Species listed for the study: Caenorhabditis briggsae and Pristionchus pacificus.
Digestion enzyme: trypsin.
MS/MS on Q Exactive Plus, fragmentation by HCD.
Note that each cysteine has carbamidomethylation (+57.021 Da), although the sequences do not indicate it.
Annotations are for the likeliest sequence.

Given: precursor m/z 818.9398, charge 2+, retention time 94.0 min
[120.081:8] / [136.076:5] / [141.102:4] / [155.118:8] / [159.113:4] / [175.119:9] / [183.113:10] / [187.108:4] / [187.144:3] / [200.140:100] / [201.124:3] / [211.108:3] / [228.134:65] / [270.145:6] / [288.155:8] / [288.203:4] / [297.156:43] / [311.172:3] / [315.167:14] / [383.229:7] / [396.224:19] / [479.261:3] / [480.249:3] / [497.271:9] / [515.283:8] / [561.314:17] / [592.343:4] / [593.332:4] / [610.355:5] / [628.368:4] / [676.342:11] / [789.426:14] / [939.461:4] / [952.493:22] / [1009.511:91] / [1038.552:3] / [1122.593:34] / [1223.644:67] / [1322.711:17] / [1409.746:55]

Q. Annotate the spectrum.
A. a2 (200.140), y8 (1009.511), y10 (1223.644), b2 (228.134), y12 (1409.746), b3-18 (297.156), y9 (1122.593), y7 (952.493), b4-18 (396.224), y11 (1322.711), y4 (561.314), y6 (789.426), b3 (315.167), y5 (676.342), IS-18 internal (183.113), b5-18 (497.271), y1 (175.119), b5 (515.283), SVT internal (288.155), SVT-18 internal (270.145), b6-18 (610.355), immonium Y (136.076), SV internal (187.108), y2 (288.203), SV-28 internal (159.113), b6 (628.368), IS internal (201.124), b2-17 (211.108)

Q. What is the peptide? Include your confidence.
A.
- NISVTLGYLDSWLR (confidence 99%)

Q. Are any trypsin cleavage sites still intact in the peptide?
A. No site was missed.